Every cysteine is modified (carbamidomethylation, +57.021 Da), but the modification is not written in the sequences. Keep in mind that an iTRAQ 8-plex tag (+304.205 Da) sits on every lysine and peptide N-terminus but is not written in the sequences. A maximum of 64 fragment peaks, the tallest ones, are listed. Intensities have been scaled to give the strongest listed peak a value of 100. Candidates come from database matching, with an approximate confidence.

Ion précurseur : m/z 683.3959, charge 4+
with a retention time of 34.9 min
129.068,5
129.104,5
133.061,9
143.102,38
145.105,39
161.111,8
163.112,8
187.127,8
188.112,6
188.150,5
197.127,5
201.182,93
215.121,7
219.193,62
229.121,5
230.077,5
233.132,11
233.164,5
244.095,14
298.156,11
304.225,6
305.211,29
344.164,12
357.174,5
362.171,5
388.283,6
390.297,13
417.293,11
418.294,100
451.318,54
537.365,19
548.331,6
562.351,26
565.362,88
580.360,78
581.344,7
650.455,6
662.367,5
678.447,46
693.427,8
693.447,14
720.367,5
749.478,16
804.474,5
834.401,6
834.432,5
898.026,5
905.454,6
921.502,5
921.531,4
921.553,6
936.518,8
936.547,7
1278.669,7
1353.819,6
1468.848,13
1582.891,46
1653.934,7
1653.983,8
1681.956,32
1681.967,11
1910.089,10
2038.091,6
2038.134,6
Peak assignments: DN internal (230.077), cleaved tag (305.211), IDQ internal (357.174), a_1 (390.297), b_1 (418.294), y_1 (451.318), a_2 (537.365), DK internal (548.331), y_2-H2O (562.351), b_2 (565.362), y_2 (580.360), a_3 (650.455), b_3 (678.447), y_3 (693.447), b_4 (749.478), y_4-NH3 (804.474), b_11(2+) (898.026), b_6 (921.531), y_5 (936.518), b_7 (1353.819), b_8 (1468.848), b_9 (1582.891), b_10 (1681.967), b_12 (1910.089), b_13 (2038.134)
Possible peptides:
1. IFLAGDKDNVIDQIEK | 99%
Modified residues: only the fixed ones
Chemical formula: C102[13C]21H204N29[15N]3O36
Mass error: -6.8 ppm
Bonds covered: 14 of 15

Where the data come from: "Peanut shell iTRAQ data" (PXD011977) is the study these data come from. Species of origin: Arachis hypogaea. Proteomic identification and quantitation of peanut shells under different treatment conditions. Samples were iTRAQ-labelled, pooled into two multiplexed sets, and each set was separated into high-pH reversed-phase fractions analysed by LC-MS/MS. Conditions of this sample: run type: fraction series; material: shell; extract: high-pH reversed-phase peptide fraction; itraq channels: mixed treatment conditions. Digested with trypsin. The experiment used TripleTOF 5600 as its mass spectrometer.